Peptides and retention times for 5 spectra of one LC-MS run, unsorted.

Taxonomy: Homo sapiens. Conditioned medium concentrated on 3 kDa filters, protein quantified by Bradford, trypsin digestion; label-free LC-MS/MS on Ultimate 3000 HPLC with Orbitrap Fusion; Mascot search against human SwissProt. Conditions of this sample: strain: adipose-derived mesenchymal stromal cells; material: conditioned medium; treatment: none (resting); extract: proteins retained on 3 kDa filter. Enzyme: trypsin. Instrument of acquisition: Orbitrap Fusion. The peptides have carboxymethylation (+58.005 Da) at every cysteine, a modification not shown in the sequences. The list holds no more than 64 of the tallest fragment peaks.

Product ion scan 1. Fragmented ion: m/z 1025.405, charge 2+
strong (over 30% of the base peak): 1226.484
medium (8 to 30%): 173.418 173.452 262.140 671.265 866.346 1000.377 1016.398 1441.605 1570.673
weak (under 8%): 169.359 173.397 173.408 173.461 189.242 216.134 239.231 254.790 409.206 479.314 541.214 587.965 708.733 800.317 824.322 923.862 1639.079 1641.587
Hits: {"GFNCESKPEAEETCFDK": "99%"}
Annotated peaks:
mz,ion
1226.484,y10
1441.605,y12
1570.673,y13
671.265,y5
1016.398,precursor-H2O^2+
262.140,y2
866.346,y14^2+
1000.377,y8
800.317,y6
1641.587,b14
409.206,y3
824.322,b7
216.134,int. SK
Eluted at 41.4 min

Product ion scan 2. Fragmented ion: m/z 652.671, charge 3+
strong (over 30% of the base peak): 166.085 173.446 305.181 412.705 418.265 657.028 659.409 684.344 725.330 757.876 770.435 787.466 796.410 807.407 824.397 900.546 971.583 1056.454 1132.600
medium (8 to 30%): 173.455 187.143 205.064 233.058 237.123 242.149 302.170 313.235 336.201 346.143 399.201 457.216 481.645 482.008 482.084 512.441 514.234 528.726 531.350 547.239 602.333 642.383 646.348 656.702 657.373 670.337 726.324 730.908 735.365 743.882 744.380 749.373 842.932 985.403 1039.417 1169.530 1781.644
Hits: {"GRDQGPNVCALQQILGTK": "99%"}
Annotated peaks:
mz,ion
787.466,y7
725.330,b7
900.546,y8
305.181,y3
1132.600,y10
1056.454,b10
824.397,b8
971.583,y9
418.265,y4
659.409,y6
770.435,y7-NH3
412.705,b8^2+
531.350,y5
642.383,y6-NH3
985.403,b9
514.234,b5
1169.530,b11
1039.417,b10-NH3
242.149,int. LQ
528.726,b10^2+
457.216,b4
346.143,int. CAL
233.058,int. CA
205.064,int. CA-CO
Eluted at 79.1 min

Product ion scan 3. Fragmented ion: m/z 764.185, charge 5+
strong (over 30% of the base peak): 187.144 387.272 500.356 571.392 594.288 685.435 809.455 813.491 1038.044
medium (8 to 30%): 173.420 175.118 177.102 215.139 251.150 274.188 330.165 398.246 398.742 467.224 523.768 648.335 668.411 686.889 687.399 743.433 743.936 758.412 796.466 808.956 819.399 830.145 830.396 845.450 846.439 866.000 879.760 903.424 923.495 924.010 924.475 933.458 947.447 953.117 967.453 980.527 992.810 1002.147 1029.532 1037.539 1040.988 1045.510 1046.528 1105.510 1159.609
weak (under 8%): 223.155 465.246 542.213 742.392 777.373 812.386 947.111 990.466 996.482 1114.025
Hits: {"HLVDEPQNLIKQNCDQFEKLGEYGFQNALIVR": "99%"}
Annotated peaks:
mz,ion
685.435,y6
500.356,y4
813.491,y7
387.272,y3
571.392,y5
594.288,b5
1159.609,b10
796.466,y7-NH3
953.117,b24^3+
251.150,b2
1105.510,b18^2+
879.760,b22^3+
1046.528,b9
967.453,b16^2+
274.188,y2
903.424,b15^2+
523.768,b9^2+
175.118,y1
819.399,b7
467.224,b8^2+
1002.147,b25^3+
668.411,y6-NH3
1040.988,b17^2+
398.742,y7-NH3^2+
924.475,y23^3+
223.155,a2
465.246,b4
Eluted at 102.8 min

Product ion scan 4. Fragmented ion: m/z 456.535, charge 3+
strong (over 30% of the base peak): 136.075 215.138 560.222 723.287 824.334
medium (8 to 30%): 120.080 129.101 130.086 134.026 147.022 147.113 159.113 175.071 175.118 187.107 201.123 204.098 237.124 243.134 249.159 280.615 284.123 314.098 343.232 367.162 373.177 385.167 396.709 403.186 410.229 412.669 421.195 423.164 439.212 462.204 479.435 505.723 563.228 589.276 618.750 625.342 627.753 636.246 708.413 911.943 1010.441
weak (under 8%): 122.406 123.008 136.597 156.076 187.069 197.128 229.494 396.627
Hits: {"LEDSVTYHCSR": "99%"}
Annotated peaks:
mz,ion
824.334,y6
560.222,y4
723.287,y5
215.138,a2
136.075,Imm-Y
423.164,y3
505.723,y8^2+
412.669,y6^2+
563.228,y9^2+
243.134,b2
175.118,y1
462.204,y7^2+
1010.441,y8
627.753,y10^2+
618.750,y10-H2O^2+
159.113,int. SV-CO
187.107,int. SV
280.615,y4^2+
201.123,int. VT
Eluted at 20.8 min

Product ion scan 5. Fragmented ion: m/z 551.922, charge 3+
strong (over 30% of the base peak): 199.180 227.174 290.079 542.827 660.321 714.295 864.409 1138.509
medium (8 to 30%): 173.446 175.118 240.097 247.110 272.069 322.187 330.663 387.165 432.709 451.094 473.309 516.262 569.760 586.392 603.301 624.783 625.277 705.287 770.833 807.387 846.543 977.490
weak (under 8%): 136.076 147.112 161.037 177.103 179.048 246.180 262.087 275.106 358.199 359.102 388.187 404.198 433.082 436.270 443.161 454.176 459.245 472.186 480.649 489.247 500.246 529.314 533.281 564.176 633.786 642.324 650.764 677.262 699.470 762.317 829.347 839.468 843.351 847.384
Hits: {"LLCQCLGFGSGHFR": "99%"}
Annotated peaks:
mz,ion
864.409,y8
199.180,a2
660.321,y6
714.295,y12^2+
290.079,int. CQ
227.174,b2
807.387,y7
977.490,y9
451.094,int. CQC
625.277,y11-NH3^2+
516.262,y4
432.709,y8^2+
247.110,int. LC-CO
603.301,y5
770.833,y13^2+
624.783,y11-H2O^2+
569.760,y10^2+
705.287,y12-H2O^2+
322.187,y2
175.118,y1
330.663,y6^2+
489.247,y9^2+
275.106,int. LC
633.786,y11^2+
564.176,int. LCQC
404.198,y7^2+
459.245,y3
388.187,b3
262.087,int. CQ-CO
829.347,b7-H2O
762.317,y13-NH3^2+
677.262,b5
Eluted at 76.6 min